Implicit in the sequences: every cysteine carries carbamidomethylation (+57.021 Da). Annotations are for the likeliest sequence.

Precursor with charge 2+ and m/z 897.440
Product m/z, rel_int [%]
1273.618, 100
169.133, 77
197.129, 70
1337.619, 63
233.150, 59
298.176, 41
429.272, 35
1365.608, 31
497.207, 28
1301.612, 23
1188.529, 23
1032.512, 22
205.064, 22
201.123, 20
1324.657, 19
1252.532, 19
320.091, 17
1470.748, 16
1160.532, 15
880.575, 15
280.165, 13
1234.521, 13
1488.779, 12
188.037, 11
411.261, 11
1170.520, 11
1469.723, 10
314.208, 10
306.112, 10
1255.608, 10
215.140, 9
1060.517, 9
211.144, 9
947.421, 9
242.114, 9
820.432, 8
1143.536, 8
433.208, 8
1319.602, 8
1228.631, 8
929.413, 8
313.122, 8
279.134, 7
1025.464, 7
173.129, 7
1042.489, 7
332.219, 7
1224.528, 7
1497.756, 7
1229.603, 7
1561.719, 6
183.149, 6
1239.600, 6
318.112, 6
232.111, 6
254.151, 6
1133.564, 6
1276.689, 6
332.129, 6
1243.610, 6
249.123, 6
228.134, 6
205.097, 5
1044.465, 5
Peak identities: {"233.150": "y2", "332.219": "y3", "429.272": "y4", "1276.689": "y12", "1488.779": "y14", "205.064": "b2", "306.112": "b3", "1252.532": "b12", "1365.608": "b13", "1561.719": "b15", "215.140": "y2-H2O", "314.208": "y3-H2O", "411.261": "y4-H2O", "1470.748": "y14-H2O", "242.114": "b3-CH4SO", "1188.529": "b12-CH4SO", "1234.521": "b12-H2O", "1301.612": "b13-CH4SO", "1224.528": "a12", "1337.619": "a13", "280.165": "internal-SIP-H2O", "298.176": "internal-SIP"}
Top hit: GM[+15.9949]TPDFTREGGSIPVTL
Confidence: 0.90
Elemental formula: C77H124N20O27S | Precursor neutral mass: 1792.865 Da | Order not fixed by the main ion series: G1-M2, P4-D5, F6-S12, T16-L17

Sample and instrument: Source species: Caenorhabditis elegans. The sample: strain: syp-4::ha(ie29); gfp::cosa-1(meIs8); genotype: HA-tagged SYP-4, GFP-tagged COSA-1; material: meiotic nuclei from germline; time: young adult (48 hours after L1); medium: peptone-enriched nematode growth medium with E. coli OP50; treatment: bait: anti-HA antibody (SYP-4::HA); extract: anti-HA immunoprecipitation, in-gel digestion. Digested with chymotrypsin.